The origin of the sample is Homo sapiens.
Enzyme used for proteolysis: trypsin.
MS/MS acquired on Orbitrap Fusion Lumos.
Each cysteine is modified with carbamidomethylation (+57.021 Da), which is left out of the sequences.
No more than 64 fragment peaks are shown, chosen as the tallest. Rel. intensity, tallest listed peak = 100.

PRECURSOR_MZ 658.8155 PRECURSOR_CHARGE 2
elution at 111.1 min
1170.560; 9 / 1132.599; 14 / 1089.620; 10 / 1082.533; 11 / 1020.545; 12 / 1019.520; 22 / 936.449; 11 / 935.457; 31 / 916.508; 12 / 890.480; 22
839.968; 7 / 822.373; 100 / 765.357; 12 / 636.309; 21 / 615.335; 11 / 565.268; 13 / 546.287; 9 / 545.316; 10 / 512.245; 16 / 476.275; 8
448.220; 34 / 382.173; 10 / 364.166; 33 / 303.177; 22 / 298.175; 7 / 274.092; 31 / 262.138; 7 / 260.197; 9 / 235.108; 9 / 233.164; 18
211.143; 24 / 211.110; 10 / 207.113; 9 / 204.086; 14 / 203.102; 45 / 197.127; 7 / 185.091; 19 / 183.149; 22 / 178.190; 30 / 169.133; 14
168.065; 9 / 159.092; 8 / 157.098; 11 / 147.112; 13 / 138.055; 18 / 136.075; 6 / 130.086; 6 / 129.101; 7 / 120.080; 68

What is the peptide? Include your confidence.
FSFLGEAFDGAR, near certain

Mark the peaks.
* 120.080 = imm F
* 207.113 = a2+
* 235.108 = b2+
* 303.177 = y3+
* 364.166 = b3-H2O+
* 382.173 = b3+
* 565.268 = y5+
* 636.309 = y6+
* 765.357 = y7+
* 822.373 = y8+
* 935.457 = y9+
* 1082.533 = y10+